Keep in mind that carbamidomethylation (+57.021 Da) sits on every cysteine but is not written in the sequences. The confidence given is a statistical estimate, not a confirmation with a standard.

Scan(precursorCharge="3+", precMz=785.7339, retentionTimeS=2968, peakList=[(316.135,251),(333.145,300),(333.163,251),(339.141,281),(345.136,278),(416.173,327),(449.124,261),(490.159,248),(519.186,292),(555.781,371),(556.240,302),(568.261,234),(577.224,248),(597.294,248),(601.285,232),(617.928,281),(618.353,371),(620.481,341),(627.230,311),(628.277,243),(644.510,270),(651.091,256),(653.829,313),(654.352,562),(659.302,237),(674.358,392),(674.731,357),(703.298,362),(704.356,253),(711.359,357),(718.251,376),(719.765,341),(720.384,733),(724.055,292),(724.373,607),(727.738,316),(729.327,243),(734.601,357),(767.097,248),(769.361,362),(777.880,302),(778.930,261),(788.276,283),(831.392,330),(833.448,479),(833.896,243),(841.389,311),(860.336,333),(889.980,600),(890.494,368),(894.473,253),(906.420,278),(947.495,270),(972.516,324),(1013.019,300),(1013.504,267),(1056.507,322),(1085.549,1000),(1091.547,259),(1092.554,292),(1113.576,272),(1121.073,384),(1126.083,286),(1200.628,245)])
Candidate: NAFEDLNISLKPEEHQMLVK
Confidence in the match: highly likely
Formula: C104H167N27O33S; Error: -6.0 ppm; Intensity explained: 23%; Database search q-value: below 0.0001; Neutral mass: 2354.180 Da; Order not fixed by the main ion series: F3-E4, N7-K11, E13-H15, Q16-K20
Interpreted peaks: 1085.549 -> y18^2 | 889.980 -> y15^2 | 833.448 -> y14^2 | 1121.073 -> y19^2 | 555.781 -> y9^2 | 618.353 -> y5 | 711.359 -> y12-17^2 | 1092.554 -> y9-18 | 947.495 -> y16^2 | 1013.504 -> y8 | 316.135 -> b3-17 | 577.224 -> b5

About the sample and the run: Protein digestion was performed with trypsin. The peptides were measured on timsTOF Pro.